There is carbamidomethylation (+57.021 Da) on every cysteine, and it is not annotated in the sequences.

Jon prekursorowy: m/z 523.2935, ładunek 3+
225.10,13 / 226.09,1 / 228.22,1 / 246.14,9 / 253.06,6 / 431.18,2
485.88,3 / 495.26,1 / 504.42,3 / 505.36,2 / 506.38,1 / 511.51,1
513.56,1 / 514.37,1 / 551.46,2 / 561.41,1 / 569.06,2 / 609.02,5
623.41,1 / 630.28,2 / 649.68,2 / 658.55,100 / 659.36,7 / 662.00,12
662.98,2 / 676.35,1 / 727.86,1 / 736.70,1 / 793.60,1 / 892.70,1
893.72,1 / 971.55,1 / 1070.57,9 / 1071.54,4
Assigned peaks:
246.14 → y2 +VK
609.02 → y11(2+)
658.55 → y12(2+) +V
253.06 → b2 +[Delta:H(2)C(2)]-II
504.42 → b9(2+)
569.06 → b10(2+) +E
662.00 → b12(2+) +AD
225.10 → a2
Best candidate: [Delta:H(2)C(2)]-IIVDRLGVDEADVK
Estimated confidence: 0.75
Observed mass: 1566.859 Da

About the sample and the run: The sample is from Bacillus subtilis subsp. subtilis str. 168. Sample details: strain: 168 trp+; material: cells (intracellular proteins); extract: Lys-C digest; method: LTQ Orbitrap Elite, CID. The method of fragmentation was CID. Fragment masses are of low resolution, good to about 0.5 m/z.